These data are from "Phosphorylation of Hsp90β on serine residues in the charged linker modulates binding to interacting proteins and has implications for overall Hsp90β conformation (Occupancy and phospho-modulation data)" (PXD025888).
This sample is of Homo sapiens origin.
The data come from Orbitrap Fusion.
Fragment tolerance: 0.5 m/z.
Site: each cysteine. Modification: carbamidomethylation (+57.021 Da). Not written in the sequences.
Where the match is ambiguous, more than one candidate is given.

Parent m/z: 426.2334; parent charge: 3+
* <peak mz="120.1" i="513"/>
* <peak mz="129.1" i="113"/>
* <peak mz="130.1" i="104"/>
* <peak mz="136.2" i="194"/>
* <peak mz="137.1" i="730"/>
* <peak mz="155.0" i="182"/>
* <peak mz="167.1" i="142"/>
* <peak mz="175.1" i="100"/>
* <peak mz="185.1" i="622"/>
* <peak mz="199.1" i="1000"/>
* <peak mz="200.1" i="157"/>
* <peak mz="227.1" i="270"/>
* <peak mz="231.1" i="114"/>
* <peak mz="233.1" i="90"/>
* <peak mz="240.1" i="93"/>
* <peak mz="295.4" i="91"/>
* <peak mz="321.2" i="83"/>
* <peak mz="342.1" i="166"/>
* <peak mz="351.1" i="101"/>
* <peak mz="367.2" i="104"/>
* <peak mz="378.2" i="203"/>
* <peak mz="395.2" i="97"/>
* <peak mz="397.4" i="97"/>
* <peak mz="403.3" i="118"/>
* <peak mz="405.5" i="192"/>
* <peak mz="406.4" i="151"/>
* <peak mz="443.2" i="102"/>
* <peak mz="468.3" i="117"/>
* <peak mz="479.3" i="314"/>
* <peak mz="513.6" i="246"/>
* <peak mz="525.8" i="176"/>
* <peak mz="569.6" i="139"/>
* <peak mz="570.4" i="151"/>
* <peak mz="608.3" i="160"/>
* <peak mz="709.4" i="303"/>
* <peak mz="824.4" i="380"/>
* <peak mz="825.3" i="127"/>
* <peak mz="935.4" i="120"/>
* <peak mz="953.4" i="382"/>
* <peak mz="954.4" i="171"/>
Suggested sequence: LLPEDTETGK(+8)R(+10) (confidence 0.99)
Modified residues: a heavy SILAC label on K10 and a heavy SILAC label on R11
Precursor error: -0.5 ppm
Backbone bonds with an ion: 9 of 10
Protein: E3 ubiquitin-protein ligase RNF169 (RNF169, Q8NCN4)
Location: 211-221
Taxon: Homo sapiens
Neutral mass: 1275.678 Da
Order not shown by the fragments: none
Identified fragments: a2 (199.1), y1 (185.1), y8 (953.4), y7 (824.4), y4 (479.3), y6 (709.4), b2 (227.1), y3 (378.2), y9++ (525.8), y8 isotope (954.4), y5 (608.3), y1-H2O (167.1), y7 isotope (825.3), y8-H2O (935.4), y8-H2O++ (468.3), y9+++ (351.1), y4++ (240.1), y2 (321.2)